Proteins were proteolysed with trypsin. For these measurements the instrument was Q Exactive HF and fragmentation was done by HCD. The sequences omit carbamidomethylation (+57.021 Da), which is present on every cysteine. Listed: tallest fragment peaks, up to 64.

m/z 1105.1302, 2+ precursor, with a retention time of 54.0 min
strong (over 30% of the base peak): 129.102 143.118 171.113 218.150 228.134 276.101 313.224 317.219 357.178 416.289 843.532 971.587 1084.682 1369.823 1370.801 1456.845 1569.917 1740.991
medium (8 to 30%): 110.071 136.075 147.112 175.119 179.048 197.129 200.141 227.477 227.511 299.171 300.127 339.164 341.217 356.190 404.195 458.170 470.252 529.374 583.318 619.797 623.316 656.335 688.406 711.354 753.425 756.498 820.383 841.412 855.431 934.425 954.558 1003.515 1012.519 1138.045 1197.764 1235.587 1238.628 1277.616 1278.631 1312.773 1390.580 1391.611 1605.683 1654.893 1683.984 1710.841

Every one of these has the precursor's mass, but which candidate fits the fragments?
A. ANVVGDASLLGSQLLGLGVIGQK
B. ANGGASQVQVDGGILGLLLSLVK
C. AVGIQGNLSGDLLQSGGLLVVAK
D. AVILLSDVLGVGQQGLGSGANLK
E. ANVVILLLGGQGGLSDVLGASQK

C fits best. The number of matched b and y ions is 1 for A, 2 for B, 21 for C, 2 for D and 1 for E.

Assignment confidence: secure
Peak assignments:
| m/z | ion |
|---|---|
| 129.102 | y1-H2O |
| 143.118 | a2 |
| 147.112 | y1 |
| 171.113 | b2 |
| 200.141 | a3 |
| 218.150 | y2 |
| 228.134 | b3 |
| 299.171 | GIQ internal |
| 313.224 | a4 |
| 317.219 | y3 |
| 341.217 | b4 |
| 416.289 | y4 |
| 529.374 | y5 |
| 623.316 | b7-NH3 |
| 753.425 | b8 |
| 756.498 | y8 |
| 843.532 | y9 |
| 954.558 | y10-NH3 |
| 971.587 | y10 |
| 1012.519 | b11 |
| 1084.682 | y11 |
| 1197.764 | y12 |
| 1312.773 | y13 |
| 1369.823 | y14 |
| 1456.845 | y15 |
| 1569.917 | y16 |
| 1683.984 | y17 |
| 1740.991 | y18 |